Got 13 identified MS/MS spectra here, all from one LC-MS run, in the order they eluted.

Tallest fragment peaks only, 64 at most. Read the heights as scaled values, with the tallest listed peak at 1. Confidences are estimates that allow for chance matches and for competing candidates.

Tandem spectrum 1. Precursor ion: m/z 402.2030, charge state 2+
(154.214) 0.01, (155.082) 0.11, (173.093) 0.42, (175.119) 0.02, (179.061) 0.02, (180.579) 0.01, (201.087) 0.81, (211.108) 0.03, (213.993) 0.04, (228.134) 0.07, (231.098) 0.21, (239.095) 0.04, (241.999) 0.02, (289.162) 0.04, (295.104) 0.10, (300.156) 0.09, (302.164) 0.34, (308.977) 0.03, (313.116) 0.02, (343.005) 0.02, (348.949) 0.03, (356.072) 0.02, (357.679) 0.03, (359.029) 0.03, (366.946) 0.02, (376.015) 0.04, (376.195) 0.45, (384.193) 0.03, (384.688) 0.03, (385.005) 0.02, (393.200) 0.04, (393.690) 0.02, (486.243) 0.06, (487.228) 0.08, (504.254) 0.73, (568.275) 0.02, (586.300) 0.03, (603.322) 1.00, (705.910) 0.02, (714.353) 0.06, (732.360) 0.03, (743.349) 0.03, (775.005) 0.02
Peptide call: AEVQSNR
Match confidence: confident, 99%
Other possibilities: none found
Error: -2.3 ppm; Share of listed intensity explained: 82%; Observed mass: 802.391 Da
Peaks accounted for:
y_1: 175.119
y_2: 289.162
y_3: 376.195
y_4: 504.254
y_5: 603.322
y_5++: 302.164
y_6: 732.360
b_2: 201.087
b_3: 300.156
y_4-H2O: 486.243
y_4-NH3: 487.228
y_5-NH3: 586.300
y_6-H2O: 714.353
y_6-H2O++: 357.679
a_2: 173.093
prec-H2O++: 393.200
prec-NH3++: 393.690
VQ internal: 228.134

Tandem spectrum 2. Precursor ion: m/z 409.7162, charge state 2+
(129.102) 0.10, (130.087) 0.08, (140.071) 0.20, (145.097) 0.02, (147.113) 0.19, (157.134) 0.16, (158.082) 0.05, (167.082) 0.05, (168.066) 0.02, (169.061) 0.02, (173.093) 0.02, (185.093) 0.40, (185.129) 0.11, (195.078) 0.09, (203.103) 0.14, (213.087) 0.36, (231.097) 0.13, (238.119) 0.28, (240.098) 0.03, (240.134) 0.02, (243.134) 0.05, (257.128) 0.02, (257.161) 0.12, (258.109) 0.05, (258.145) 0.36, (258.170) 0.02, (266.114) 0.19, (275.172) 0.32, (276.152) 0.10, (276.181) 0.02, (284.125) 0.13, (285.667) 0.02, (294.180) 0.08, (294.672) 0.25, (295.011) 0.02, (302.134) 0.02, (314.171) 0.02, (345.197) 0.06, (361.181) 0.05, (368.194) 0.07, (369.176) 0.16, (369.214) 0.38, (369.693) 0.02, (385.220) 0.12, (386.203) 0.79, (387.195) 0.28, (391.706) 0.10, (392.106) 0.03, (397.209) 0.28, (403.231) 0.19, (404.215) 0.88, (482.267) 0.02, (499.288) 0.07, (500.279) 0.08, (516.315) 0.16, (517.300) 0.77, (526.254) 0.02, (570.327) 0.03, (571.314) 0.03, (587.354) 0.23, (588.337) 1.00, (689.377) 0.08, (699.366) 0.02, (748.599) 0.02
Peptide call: ETALQ(deam)QK
Match confidence: confident, 98%
Other possibilities: none found
Error: -0.4 ppm; Share of listed intensity explained: 66%; Observed mass: 817.418 Da
Peaks accounted for:
y_1: 147.113
y_2: 275.172
y_3: 404.215
y_4: 517.300
y_5: 588.337
y_5++: 294.672
y_6: 689.377
y_6++: 345.197
b_2: 231.097
b_3: 302.134
y_1-H2O: 129.102
y_1-NH3: 130.087
y_2-H2O: 257.161
y_2-NH3: 258.145
y_3-H2O: 386.203
y_4-H2O: 499.288
y_4-NH3: 500.279
y_5-NH3: 571.314
b_2-H2O: 213.087
b_3-H2O: 284.125
b_4-H2O: 397.209
b_5-H2O: 526.254
a_2: 203.103
TA-CO internal: 145.097
AL-CO internal: 157.134
TA internal: 173.093
AL internal: 185.129
LQ(deam) internal: 243.134
Q(deam)Q internal: 258.109
ALQ(deam) internal: 314.171

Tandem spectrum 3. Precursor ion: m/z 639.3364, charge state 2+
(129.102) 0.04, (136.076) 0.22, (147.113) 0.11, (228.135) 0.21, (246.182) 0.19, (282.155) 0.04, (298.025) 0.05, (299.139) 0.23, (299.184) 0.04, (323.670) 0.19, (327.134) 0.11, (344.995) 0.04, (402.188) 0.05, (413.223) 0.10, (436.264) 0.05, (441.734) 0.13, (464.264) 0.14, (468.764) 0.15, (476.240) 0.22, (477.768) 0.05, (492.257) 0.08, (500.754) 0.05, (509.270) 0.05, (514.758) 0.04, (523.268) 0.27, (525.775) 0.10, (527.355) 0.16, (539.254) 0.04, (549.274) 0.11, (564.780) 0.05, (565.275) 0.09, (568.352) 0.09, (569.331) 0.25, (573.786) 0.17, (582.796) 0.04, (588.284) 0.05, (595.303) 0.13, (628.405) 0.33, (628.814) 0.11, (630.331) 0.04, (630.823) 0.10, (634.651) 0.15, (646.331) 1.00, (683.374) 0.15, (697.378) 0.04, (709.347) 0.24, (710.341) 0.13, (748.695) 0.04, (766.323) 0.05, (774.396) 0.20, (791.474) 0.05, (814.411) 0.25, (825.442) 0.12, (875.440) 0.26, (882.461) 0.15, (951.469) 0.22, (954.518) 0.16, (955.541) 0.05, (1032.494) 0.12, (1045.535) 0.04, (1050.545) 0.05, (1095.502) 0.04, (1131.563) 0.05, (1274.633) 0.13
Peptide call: LNVHMNPPQ(deam)VK
Match confidence: probable, 95%
Other possibilities: none found
Error: -1.2 ppm; Share of listed intensity explained: 32%; Observed mass: 1276.658 Da
Peaks accounted for:
y_1: 147.113
y_2: 246.182
y_5: 569.331
y_6: 683.374
y_7: 814.411
y_8: 951.469
y_8++: 476.240
y_9: 1050.545
y_9++: 525.775
y_10++: 582.796
b_2: 228.135
b_4: 464.264
b_5: 595.303
b_6: 709.347
b_9: 1032.494
b_10: 1131.563
y_1-H2O: 129.102
a_4: 436.264
prec-H2O++: 630.331
prec-NH3++: 630.823

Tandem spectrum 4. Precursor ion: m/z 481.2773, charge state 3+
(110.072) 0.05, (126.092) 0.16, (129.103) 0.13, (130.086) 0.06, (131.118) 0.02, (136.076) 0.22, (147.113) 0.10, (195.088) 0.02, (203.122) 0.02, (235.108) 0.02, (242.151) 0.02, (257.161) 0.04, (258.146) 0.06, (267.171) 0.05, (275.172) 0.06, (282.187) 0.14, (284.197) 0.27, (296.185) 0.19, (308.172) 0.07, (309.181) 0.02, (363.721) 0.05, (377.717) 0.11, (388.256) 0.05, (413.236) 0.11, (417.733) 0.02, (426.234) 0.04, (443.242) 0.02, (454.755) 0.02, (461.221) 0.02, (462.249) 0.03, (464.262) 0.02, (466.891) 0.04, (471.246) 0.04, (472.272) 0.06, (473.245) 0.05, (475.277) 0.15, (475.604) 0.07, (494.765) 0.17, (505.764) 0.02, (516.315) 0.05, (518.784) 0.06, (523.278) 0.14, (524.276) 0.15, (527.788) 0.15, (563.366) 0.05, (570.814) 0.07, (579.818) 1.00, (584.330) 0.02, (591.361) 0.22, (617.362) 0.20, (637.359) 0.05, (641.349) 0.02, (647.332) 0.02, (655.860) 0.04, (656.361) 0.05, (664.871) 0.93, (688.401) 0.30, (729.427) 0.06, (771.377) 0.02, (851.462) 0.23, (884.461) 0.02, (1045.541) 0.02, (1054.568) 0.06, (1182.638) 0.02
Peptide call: (ac)-IKLGHYATQLQK
Match confidence: confident, 99%
Other possibilities: none found
Error: +0.8 ppm; Share of listed intensity explained: 69%; Observed mass: 1440.810 Da
Peaks accounted for:
y_1: 147.113
y_2: 275.172
y_3: 388.256
y_4: 516.315
y_5: 617.362
y_5++: 309.181
y_6: 688.401
y_7: 851.462
y_7++: 426.234
y_8++: 494.765
y_9: 1045.541
y_9++: 523.278
y_10++: 579.818
b_2: 284.197
b_5: 591.361
b_5++: 296.185
b_6++: 377.717
b_7++: 413.236
b_9: 1054.568
b_9++: 527.788
b_10++: 584.330
y_1-H2O: 129.103
y_1-NH3: 130.086
y_2-H2O: 257.161
y_2-NH3: 258.146
y_10-H2O++: 570.814
b_2-NH3: 267.171
b_8-H2O++: 454.755
b_9-H2O++: 518.784
a_5: 563.366
prec-H2O+++: 475.277
prec-NH3+++: 475.604
GH internal: 195.088
YA internal: 235.108
QL internal: 242.151
LGH internal: 308.172
imm H: 110.072
imm Y: 136.076

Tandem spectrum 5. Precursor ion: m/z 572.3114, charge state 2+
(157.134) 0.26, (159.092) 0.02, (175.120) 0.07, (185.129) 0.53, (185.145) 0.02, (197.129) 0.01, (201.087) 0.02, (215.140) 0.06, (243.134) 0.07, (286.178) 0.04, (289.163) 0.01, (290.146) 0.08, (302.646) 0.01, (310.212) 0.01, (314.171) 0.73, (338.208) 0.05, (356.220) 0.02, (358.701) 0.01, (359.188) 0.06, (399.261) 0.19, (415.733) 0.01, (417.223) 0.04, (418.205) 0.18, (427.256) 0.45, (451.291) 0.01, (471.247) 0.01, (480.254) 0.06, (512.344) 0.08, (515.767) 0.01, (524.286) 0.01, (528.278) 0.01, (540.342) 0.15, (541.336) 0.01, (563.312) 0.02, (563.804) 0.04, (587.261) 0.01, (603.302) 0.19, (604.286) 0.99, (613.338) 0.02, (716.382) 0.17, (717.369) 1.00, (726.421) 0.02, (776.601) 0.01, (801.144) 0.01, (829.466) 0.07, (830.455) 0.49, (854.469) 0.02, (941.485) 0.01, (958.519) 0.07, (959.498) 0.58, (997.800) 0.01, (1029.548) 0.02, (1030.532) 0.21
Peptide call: LAEIIWQN(deam)R
Match confidence: probable, 85%
Other possibilities: LAEIIWQ(deam)NR (unlikely, 10%)
Error: -0.1 ppm; Share of listed intensity explained: 90%; Observed mass: 1142.608 Da
Peaks accounted for under the best match:
y_1: 175.120
y_2: 290.146
y_3: 418.205
y_4: 604.286
y_4++: 302.646
y_5: 717.369
y_5++: 359.188
y_6: 830.455
y_6++: 415.733
y_7: 959.498
y_7++: 480.254
y_8: 1030.532
y_8++: 515.767
b_2: 185.129
b_3: 314.171
b_4: 427.256
b_5: 540.342
b_6: 726.421
y_4-NH3: 587.261
y_7-H2O: 941.485
y_7-H2O++: 471.247
a_2: 157.134
a_3: 286.178
a_4: 399.261
a_5: 512.344
prec-H2O++: 563.312
prec-NH3++: 563.804
AE internal: 201.087
EI-CO internal: 215.140
EI internal: 243.134
EII-H2O internal: 338.208
EII internal: 356.220
imm W: 159.092

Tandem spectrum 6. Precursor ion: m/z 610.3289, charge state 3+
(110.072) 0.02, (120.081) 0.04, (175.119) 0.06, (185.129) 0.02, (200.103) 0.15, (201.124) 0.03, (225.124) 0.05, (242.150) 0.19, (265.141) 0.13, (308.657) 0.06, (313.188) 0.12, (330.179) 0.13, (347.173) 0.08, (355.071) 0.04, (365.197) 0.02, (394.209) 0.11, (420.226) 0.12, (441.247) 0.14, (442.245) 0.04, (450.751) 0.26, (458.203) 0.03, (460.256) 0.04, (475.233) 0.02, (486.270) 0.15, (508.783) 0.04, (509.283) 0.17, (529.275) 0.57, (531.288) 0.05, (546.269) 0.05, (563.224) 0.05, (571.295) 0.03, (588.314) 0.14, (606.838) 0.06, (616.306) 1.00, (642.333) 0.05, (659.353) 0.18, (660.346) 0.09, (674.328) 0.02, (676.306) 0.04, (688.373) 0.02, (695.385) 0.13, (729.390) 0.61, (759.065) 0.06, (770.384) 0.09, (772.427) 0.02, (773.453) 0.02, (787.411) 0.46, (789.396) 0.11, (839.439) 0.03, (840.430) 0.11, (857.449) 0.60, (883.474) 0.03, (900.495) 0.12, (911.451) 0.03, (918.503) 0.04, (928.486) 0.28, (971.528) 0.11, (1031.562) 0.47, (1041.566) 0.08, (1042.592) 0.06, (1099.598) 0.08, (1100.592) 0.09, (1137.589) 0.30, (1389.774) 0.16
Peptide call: IQAQFAQLAQLSPQER as its M+1 isotope
Match confidence: probable, 90%
Other possibilities: none found
Share of listed intensity explained: 67%; Observed mass: 1827.965 Da (M+1 peak)
Peaks accounted for:
y_1: 175.119
y_4: 529.275
y_4++: 265.141
y_5: 616.306
y_5++: 308.657
y_6: 729.390
y_6++: 365.197
y_7: 857.449
y_8: 928.486
y_9: 1041.566
b_2: 242.150
b_3: 313.188
b_4: 441.247
b_5: 588.314
b_6: 659.353
b_7: 787.411
b_8: 900.495
b_9: 971.528
b_10: 1099.598
y_7-H2O: 839.439
y_7-NH3: 840.430
y_7-H2O++: 420.226
b_2-NH3: 225.124
b_7-NH3: 770.384
b_8-NH3: 883.474
LA internal: 185.129
QA internal: 200.103
LS internal: 201.124
AQF internal: 347.173
FAQL internal: 460.256
QAQF internal: 475.233
imm F: 120.081
b_10 M+1: 1100.592

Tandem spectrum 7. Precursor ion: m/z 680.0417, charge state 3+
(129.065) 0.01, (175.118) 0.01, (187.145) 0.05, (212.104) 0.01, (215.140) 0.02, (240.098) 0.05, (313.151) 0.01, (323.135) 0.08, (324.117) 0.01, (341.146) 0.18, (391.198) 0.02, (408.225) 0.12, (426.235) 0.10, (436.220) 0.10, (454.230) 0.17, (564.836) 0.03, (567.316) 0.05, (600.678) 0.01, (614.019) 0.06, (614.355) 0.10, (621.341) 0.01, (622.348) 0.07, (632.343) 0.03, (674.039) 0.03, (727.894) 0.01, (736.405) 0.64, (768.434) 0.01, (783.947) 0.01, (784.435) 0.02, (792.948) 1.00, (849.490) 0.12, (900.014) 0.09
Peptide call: (pyro)-QQTIILDDELIQWKRR
Match confidence: probable, 90%
Other possibilities: none found
Error: +1.2 ppm; Share of listed intensity explained: 88%; Observed mass: 2037.103 Da
Peaks accounted for:
y_1: 175.118
y_8++: 564.836
y_9++: 622.348
y_11++: 736.405
y_12++: 792.948
y_13++: 849.490
y_14++: 900.014
b_2: 240.098
b_3: 341.146
b_4: 454.230
b_5: 567.316
y_11-NH3++: 727.894
y_12-H2O++: 783.947
y_12-NH3++: 784.435
b_3-H2O: 323.135
b_3-NH3: 324.117
b_4-H2O: 436.220
a_2: 212.104
a_3: 313.151
a_4: 426.235
prec-H2O+++: 674.039
TI-CO internal: 187.145
TI internal: 215.140

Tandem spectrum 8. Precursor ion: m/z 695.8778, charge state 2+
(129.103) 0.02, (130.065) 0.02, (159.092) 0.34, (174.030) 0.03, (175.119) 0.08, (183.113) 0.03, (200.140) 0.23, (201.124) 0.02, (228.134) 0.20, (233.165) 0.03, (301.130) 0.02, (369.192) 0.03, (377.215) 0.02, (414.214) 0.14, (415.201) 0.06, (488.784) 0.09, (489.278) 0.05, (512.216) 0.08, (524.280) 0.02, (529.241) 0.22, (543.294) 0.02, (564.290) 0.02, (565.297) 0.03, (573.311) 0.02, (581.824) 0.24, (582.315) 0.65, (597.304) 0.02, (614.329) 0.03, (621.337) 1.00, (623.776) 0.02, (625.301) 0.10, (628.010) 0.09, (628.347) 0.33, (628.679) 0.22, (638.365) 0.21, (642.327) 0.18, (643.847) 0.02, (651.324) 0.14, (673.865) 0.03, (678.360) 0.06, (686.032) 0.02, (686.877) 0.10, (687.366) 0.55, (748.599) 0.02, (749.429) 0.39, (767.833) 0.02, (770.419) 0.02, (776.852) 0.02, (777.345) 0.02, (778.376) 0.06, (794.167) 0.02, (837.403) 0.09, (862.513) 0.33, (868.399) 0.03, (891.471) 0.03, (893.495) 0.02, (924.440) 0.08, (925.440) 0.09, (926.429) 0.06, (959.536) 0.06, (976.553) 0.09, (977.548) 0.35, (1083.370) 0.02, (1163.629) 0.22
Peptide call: NLWN(deam)LKPFTTR
Match confidence: confident, 98%
Other possibilities: none found
Error: +0.4 ppm; Share of listed intensity explained: 69%; Observed mass: 1389.741 Da
Peaks accounted for:
y_1: 175.119
y_3: 377.215
y_4: 524.280
y_5: 621.337
y_6: 749.429
y_7: 862.513
y_8: 977.548
y_8++: 489.278
y_9: 1163.629
y_9++: 582.315
b_2: 228.134
b_3: 414.214
b_4: 529.241
b_5: 642.327
b_6: 770.419
y_8-H2O: 959.536
y_9-H2O++: 573.311
b_4-NH3: 512.216
b_5-NH3: 625.301
a_2: 200.140
a_5: 614.329
prec-H2O++: 686.877
prec-NH3++: 687.366
LWN(deam) internal: 415.201
WN(deam)LK internal: 543.294
imm W: 159.092

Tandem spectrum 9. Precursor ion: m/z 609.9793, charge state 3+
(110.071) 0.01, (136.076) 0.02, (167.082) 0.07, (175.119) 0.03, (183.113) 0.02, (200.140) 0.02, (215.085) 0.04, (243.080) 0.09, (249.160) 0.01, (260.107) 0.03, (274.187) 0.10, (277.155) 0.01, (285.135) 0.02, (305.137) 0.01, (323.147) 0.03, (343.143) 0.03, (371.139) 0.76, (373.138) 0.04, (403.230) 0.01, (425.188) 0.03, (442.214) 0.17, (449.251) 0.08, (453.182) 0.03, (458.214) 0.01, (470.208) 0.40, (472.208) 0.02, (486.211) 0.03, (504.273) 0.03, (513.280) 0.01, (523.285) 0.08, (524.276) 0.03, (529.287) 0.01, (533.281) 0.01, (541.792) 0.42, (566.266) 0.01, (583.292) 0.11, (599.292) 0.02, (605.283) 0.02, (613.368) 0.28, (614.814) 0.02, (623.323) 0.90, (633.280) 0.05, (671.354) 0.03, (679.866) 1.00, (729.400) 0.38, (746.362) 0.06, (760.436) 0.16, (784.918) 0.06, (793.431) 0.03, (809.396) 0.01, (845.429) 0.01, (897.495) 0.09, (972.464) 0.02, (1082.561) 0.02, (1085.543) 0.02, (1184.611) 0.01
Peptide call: (pyro)-QMQVLYGQHFPIEVR
Match confidence: confident, 99%
Other possibilities: none found
Error: +1.3 ppm; Share of listed intensity explained: 91%; Observed mass: 1826.916 Da
Peaks accounted for:
y_1: 175.119
y_2: 274.187
y_3: 403.230
y_5: 613.368
y_6: 760.436
y_7: 897.495
y_7++: 449.251
y_8++: 513.280
y_9++: 541.792
y_10++: 623.323
y_11++: 679.866
y_12++: 729.400
y_13++: 793.431
y_13+++: 529.287
b_2: 243.080
b_3: 371.139
b_4: 470.208
b_5: 583.292
b_6: 746.362
y_8-H2O++: 504.273
y_9-NH3++: 533.281
y_10-NH3++: 614.814
y_11-NH3++: 671.354
y_13-NH3++: 784.918
b_4-NH3: 453.182
b_5-NH3: 566.266
a_2: 215.085
a_3: 343.143
a_4: 442.214
LY-CO internal: 249.160
MQ internal: 260.107
LY internal: 277.155
HF internal: 285.135
GQH internal: 323.147
YGQH internal: 486.211
imm H: 110.071
imm Y: 136.076

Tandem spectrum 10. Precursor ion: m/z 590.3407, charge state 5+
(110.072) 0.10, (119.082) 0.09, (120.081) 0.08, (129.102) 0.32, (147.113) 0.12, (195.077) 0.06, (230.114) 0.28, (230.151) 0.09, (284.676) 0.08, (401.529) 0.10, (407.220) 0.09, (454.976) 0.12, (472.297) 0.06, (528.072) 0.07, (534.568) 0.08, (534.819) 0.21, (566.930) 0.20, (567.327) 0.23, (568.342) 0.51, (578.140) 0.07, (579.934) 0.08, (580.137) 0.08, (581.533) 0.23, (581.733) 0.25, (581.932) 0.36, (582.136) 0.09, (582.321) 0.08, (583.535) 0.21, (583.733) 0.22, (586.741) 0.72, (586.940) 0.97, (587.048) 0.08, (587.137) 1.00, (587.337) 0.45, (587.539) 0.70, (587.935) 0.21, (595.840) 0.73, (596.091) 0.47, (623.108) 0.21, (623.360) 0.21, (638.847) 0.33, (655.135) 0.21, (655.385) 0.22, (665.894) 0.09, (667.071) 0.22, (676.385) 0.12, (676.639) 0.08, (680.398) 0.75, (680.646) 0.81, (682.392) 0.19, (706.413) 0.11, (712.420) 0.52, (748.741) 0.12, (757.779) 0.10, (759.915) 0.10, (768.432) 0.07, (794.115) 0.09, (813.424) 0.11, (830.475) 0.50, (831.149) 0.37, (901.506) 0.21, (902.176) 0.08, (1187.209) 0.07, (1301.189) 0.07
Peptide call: TQTKFAATVRLLVGGKLNVHMNPPQVK
Match confidence: probable, 90%
Other possibilities: none found
Error: +2.8 ppm; Share of listed intensity explained: 49%; Observed mass: 2946.667 Da
Peaks accounted for:
y_1: 147.113
y_5: 568.342
y_5++: 284.676
y_6: 682.392
y_7: 813.424
y_7++: 407.220
y_11++: 638.847
y_14++: 759.915
y_21+++: 757.779
y_23+++: 830.475
b_2: 230.114
b_12++: 665.894
b_20+++: 712.420
b_22+++: 794.115
b_25+++: 901.506
y_1-H2O: 129.102
b_13-H2O++: 706.413
prec-H2O^5: 586.741
prec-NH3^5: 586.940
imm H: 110.072
imm F: 120.081
prec-NH3^5 M+1: 587.137
prec-NH3^5 M+2: 587.337
prec-NH3^5 M+3: 587.539

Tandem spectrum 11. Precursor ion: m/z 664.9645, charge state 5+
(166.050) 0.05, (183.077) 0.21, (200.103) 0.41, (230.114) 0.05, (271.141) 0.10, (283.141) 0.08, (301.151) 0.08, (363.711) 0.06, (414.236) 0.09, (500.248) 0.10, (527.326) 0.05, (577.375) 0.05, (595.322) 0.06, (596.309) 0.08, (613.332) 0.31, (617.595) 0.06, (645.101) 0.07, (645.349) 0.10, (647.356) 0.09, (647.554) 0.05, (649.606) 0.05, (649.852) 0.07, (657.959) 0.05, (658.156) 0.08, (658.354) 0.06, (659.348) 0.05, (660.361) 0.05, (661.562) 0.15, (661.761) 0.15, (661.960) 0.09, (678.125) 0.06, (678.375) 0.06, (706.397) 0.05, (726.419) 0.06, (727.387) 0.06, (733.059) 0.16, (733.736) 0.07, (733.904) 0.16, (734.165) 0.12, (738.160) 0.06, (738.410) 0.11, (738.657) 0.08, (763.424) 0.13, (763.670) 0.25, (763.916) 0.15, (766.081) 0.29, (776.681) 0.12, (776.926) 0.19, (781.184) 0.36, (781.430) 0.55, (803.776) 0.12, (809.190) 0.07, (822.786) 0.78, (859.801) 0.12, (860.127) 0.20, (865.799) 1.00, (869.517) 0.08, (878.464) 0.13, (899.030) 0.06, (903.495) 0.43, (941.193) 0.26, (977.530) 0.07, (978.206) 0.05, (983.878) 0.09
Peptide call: AQATQLLEGLVQELQKKAEHQVGEDGFLLK
Match confidence: probable, 90%
Other possibilities: none found
Error: +2.6 ppm; Share of listed intensity explained: 58%; Observed mass: 3319.786 Da
Peaks accounted for:
y_5: 577.375
y_8: 878.464
y_9: 977.530
y_17+++: 647.356
y_19+++: 733.059
y_20+++: 766.081
y_21+++: 803.776
y_22+++: 822.786
y_23+++: 865.799
y_24+++: 903.495
y_25+++: 941.193
y_26+++: 983.878
b_2: 200.103
b_3: 271.141
b_5: 500.248
b_6: 613.332
b_7: 726.419
b_2-NH3: 183.077
b_6-H2O: 595.322
b_6-NH3: 596.309
prec-NH3^5: 661.562
TQ internal: 230.114
QAT-H2O internal: 283.141
QAT internal: 301.151
ATQL internal: 414.236
prec-NH3^5 M+1: 661.761
prec-NH3^5 M+2: 661.960

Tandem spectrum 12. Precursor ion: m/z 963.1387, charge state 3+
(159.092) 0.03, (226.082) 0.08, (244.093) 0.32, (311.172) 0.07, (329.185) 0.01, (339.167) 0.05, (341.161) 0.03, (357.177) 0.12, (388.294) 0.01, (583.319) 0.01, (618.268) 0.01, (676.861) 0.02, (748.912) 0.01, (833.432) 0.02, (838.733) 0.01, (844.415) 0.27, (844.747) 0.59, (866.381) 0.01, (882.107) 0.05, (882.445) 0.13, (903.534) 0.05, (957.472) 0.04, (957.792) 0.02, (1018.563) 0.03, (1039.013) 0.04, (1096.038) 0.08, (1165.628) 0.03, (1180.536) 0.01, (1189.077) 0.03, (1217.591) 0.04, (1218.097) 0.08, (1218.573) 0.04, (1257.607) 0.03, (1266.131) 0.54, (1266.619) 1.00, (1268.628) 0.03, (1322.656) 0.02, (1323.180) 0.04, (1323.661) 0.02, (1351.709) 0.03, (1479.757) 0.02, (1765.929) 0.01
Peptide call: ENLPGWNYTFWQWFDGVMEVLKK
Match confidence: confident, 99%
Other possibilities: none found
Error: +3.6 ppm; Share of listed intensity explained: 54%; Observed mass: 2886.394 Da
Peaks accounted for:
y_3: 388.294
y_8: 903.534
y_9: 1018.563
y_10: 1165.628
y_10++: 583.319
y_11: 1351.709
y_12: 1479.757
y_13++: 833.432
y_16++: 1039.013
y_17++: 1096.038
y_18++: 1189.077
y_19++: 1217.591
y_20+++: 844.415
y_21++: 1322.656
y_21+++: 882.107
b_2: 244.093
b_3: 357.177
y_20-NH3++: 1257.607
b_2-H2O: 226.082
b_3-H2O: 339.167
a_3: 329.185
PGW internal: 341.161
PGWNY internal: 618.268
imm W: 159.092
y_20+++ M+1: 844.747
y_21+++ M+1: 882.445
y_19++ M+1: 1218.097

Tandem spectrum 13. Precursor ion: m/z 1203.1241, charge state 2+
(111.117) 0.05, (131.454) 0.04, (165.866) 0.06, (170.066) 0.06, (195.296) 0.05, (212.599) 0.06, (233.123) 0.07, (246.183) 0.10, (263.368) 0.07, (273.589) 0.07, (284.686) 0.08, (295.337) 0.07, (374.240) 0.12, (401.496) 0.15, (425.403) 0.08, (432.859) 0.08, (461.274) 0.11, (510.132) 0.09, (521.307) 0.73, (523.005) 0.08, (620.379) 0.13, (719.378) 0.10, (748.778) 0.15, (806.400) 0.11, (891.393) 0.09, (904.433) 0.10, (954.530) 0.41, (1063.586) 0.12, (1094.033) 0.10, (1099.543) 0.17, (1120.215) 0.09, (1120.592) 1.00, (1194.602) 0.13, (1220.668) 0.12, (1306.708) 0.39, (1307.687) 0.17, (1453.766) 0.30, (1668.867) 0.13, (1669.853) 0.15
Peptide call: FTVLFESQFSVGSNELVFQVK
Match confidence: confident, 99%
Other possibilities: none found
Error: +0.9 ppm; Share of listed intensity explained: 59%; Observed mass: 2404.234 Da
Peaks accounted for:
y_2: 246.183
y_3: 374.240
y_4: 521.307
y_5: 620.379
y_9: 1063.586
y_10: 1120.592
y_12: 1306.708
y_13: 1453.766
y_15: 1668.867
b_4: 461.274
b_9: 1099.543
b_6-H2O: 719.378
b_7-H2O: 806.400
prec-NH3++: 1194.602

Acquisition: The biological source of the sample is Homo sapiens. Enzyme used for proteolysis: trypsin. Fragment ions were generated by HCD.